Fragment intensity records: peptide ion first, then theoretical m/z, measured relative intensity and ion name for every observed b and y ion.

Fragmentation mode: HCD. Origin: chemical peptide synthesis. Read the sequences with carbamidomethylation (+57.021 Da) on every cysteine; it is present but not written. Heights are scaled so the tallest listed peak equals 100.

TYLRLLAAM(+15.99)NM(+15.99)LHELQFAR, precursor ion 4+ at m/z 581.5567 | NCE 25
175.12|1 [y1]
265.12|12 [b2]
324.20|1 [b5(2+)]
380.74|3 [b6(2+)]
393.22|1 [y3]
416.26|3 [b7(2+)]
474.56|5 [y11(3+)]
498.24|9 [y12(3+)]
507.28|1 [y8(2+)]
521.28|2 [y4]
521.92|5 [y13(3+)]
525.29|1 [b9(2+)]
534.30|1 [b4]
580.80|6 [y9(2+)]
637.82|10 [y10(2+)]
647.39|5 [b5]
649.34|5 [y16(3+)]
687.04|100 [y17(3+)]
711.34|14 [y11(2+)]
741.39|24 [y18(3+)]
746.86|15 [y12(2+)]
760.47|5 [b6]
763.41|1 [y6]
782.37|24 [y13(2+)]
831.51|5 [b7]
838.92|1 [y14(2+)]
900.47|1 [y7]
902.55|2 [b8]

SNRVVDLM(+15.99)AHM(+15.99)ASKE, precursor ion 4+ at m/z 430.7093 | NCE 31
148.06|36 [y1]
179.60|14 [b3(2+)]
202.08|6 [b2]
229.13|9 [b4(2+)]
276.16|19 [y2]
278.66|2 [b5(2+)]
336.18|4 [b6(2+)]
350.50|4 [y9(3+)]
358.18|83 [b3]
359.66|6 [y6(2+)]
363.19|16 [y3]
392.72|1 [b7(2+)]
395.18|14 [y7(2+)]
434.22|11 [y4]
457.25|100 [b4]
468.70|36 [y8(2+)]
506.92|7 [y13(3+)]
525.24|26 [y9(2+)]
544.93|14 [y14(3+)]
581.26|13 [y5]
582.75|53 [y10(2+)]
632.29|9 [y11(2+)]
671.35|26 [b6]
718.32|13 [y6]
784.43|3 [b7]
789.36|16 [y7]
936.39|6 [y8]

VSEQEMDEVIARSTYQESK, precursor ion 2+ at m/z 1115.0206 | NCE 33
147.11|45 [y1]
187.11|17 [b2]
234.14|100 [y2]
363.19|46 [y3]
444.21|36 [b4]
491.25|15 [y4]
573.25|49 [b5]
654.31|16 [y5]
755.36|15 [y6]
819.32|22 [b7]
828.90|14 [y14(2+)]
842.39|13 [y7]
893.42|13 [y15(2+)]
948.36|17 [b8]
957.45|21 [y16(2+)]
998.49|20 [y8]
1021.97|16 [y17(2+)]
1065.49|24 [y18(2+)]
1069.53|70 [y9]
1182.61|67 [y10]
1281.68|61 [y11]
1410.72|15 [y12]
1525.75|39 [y13]
1656.79|40 [y14]

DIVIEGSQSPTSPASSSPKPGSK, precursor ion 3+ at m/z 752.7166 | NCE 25
229.12|66 [b2]
328.19|100 [b3]
350.70|1 [y7(2+)]
388.22|12 [y4]
394.22|1 [y8(2+)]
437.74|1 [y9(2+)]
441.27|31 [b4]
521.78|7 [y11(2+)]
565.30|2 [y12(2+)]
570.31|15 [b5]
613.37|5 [y6]
615.82|1 [y13(2+)]
627.33|4 [b6]
664.35|45 [y14(2+)]
700.40|3 [y7]
707.86|49 [y15(2+)]
714.37|25 [b7]
771.89|15 [y16(2+)]
787.43|2 [y8]
815.41|22 [y17(2+)]
842.43|13 [b8]
843.92|100 [y18(2+)]
874.46|3 [y9]
908.44|87 [y19(2+)]
929.46|4 [b9]
964.98|53 [y20(2+)]
1014.52|16 [y21(2+)]
1042.55|13 [y11]
1129.58|2 [y12]
1327.69|8 [y14]
1414.72|3 [y15]

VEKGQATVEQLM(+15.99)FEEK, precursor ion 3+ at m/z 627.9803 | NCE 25
147.11|16 [y1]
229.12|38 [b2]
276.16|21 [y2]
307.17|2 [b6(2+)]
350.15|3 [y5(2+)]
357.21|3 [b3]
357.69|33 [b7(2+)]
405.20|15 [y3]
406.70|20 [y6(2+)]
407.23|20 [b8(2+)]
470.73|16 [y7(2+)]
471.75|37 [b9(2+)]
535.25|23 [y8(2+)]
535.78|44 [b10(2+)]
542.29|14 [b5]
552.27|45 [y4]
584.78|19 [y9(2+)]
592.32|14 [b11(2+)]
613.33|26 [b6]
635.31|12 [y10(2+)]
665.84|8 [b12(2+)]
699.30|86 [y5]
714.38|71 [b7]
739.37|3 [b13(2+)]
803.89|7 [b14(2+)]
812.39|100 [y6]
813.45|57 [b8]
868.41|8 [b15(2+)]
891.93|12 [y15(2+)]
940.44|93 [y7]
942.49|26 [b9]
1069.49|91 [y8]
1168.56|19 [y9]

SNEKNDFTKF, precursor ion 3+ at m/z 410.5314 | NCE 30
166.09|73 [y1]
198.12|3 [y3(2+)]
202.08|45 [b2]
271.65|9 [y4(2+)]
294.18|81 [y2]
331.12|8 [b3]
344.65|4 [b6(2+)]
395.23|100 [y3]
450.23|15 [y7(2+)]
459.22|2 [b4]
514.76|12 [y8(2+)]
542.30|32 [y4]
571.78|12 [y9(2+)]
573.26|7 [b5]
657.32|13 [y5]
688.29|21 [b6]
771.37|22 [y6]
899.46|6 [y7]

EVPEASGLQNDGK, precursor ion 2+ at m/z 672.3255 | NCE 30
147.11|1 [y1]
204.13|6 [y2]
229.12|5 [b2]
319.16|2 [y3]
433.20|5 [y4]
526.25|1 [b5]
558.27|100 [y11(2+)]
561.26|5 [y5]
607.80|1 [y12(2+)]
674.35|3 [y6]
731.37|11 [y7]
818.40|19 [y8]
889.44|33 [y9]
1018.48|12 [y10]
1115.53|20 [y11]